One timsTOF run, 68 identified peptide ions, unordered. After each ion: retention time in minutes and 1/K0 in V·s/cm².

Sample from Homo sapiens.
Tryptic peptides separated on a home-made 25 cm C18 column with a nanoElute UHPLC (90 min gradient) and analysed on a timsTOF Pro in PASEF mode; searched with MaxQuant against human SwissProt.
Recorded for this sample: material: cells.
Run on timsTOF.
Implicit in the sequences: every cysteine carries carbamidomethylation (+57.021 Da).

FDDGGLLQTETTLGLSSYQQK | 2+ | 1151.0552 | 67.3 min | 1.269
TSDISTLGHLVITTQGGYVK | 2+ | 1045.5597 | 58.5 min | 1.272
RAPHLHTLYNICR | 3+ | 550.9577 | 18.6 min | 0.845
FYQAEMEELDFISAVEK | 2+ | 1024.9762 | 79.9 min | 1.264
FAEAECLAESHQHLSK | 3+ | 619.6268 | 20.6 min | 0.890
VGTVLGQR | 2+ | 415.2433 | 14.4 min | 0.771
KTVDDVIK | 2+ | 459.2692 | 11.2 min | 0.835
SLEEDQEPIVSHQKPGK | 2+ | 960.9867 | 13.9 min | 1.132
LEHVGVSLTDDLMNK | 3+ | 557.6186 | 47.0 min | 0.805
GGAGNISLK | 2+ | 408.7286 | 14.7 min | 0.761
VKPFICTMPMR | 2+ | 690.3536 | 40.7 min | 0.981
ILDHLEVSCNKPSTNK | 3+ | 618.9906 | 20.3 min | 0.857
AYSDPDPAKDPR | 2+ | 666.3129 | 8.9 min | 0.988
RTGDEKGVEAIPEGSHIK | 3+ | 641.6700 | 14.7 min | 0.908
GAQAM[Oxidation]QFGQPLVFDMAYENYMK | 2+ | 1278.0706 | 79.0 min | 1.338
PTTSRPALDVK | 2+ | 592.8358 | 12.6 min | 0.960
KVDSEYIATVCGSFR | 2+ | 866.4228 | 41.5 min | 1.084
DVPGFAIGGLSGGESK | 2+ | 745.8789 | 56.4 min | 1.026
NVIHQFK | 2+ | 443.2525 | 10.8 min | 0.818
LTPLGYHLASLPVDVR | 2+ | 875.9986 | 62.2 min | 1.163
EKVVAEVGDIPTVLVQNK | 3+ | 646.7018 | 54.8 min | 0.873
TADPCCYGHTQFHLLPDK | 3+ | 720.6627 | 38.6 min | 0.944
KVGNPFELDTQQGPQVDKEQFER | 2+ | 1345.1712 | 41.9 min | 1.350
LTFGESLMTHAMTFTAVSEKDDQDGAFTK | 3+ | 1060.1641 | 71.7 min | 1.163
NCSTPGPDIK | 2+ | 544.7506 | 12.5 min | 0.865
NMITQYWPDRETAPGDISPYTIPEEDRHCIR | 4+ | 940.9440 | 57.9 min | 1.028
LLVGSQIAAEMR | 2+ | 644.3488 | 50.9 min | 0.963
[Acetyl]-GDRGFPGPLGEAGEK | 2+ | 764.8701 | 16.1 min | 1.022
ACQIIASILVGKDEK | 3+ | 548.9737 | 52.0 min | 0.878
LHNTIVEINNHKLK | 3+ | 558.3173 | 39.8 min | 0.863
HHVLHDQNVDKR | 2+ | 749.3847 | 6.3 min | 1.019
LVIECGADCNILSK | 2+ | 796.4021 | 45.7 min | 1.062
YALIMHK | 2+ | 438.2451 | 20.7 min | 0.812
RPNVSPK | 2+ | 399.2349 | 6.5 min | 0.776
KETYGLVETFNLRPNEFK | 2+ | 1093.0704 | 53.4 min | 1.238
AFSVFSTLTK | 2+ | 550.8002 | 58.7 min | 0.867
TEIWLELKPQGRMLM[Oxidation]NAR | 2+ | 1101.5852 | 73.3 min | 1.239
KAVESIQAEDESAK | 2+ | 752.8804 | 8.9 min | 1.010
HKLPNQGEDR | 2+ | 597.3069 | 6.5 min | 0.907
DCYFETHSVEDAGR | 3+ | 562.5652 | 26.8 min | 0.811
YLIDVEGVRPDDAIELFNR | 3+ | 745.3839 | 77.6 min | 0.922
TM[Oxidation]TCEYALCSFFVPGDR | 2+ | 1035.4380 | 70.3 min | 1.175
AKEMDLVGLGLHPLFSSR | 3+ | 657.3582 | 64.9 min | 0.910
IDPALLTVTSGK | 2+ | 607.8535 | 47.2 min | 0.929
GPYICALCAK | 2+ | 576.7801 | 34.3 min | 0.887
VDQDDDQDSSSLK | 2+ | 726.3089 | 8.1 min | 1.002
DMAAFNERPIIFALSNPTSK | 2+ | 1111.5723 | 73.3 min | 1.249
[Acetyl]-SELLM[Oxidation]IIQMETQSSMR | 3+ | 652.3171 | 63.4 min | 0.868
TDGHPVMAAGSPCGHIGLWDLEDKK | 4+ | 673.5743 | 45.1 min | 0.965
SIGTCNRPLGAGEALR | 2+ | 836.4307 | 24.3 min | 1.087
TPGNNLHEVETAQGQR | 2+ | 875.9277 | 12.2 min | 1.087
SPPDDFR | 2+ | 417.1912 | 14.0 min | 0.758
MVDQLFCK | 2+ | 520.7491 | 36.9 min | 0.862
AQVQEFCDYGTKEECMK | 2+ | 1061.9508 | 27.2 min | 1.221
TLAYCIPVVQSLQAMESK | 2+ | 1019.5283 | 79.4 min | 1.202
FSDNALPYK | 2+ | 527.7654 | 30.1 min | 0.846
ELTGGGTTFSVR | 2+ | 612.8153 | 31.0 min | 0.945
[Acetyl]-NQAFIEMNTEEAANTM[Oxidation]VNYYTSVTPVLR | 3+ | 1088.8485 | 73.0 min | 1.064
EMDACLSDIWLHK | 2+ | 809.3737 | 58.5 min | 1.082
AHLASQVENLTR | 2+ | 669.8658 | 22.2 min | 0.974
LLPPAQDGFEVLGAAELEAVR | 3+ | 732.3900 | 82.4 min | 1.015
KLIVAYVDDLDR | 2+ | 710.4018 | 48.5 min | 1.038
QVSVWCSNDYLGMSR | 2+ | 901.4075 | 55.3 min | 1.104
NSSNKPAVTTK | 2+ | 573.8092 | 6.4 min | 0.917
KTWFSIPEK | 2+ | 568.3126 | 40.4 min | 0.908
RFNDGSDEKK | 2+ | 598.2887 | 2.8 min | 0.895
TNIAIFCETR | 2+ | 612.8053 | 43.1 min | 0.915
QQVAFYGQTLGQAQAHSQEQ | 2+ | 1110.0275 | 39.0 min | 1.202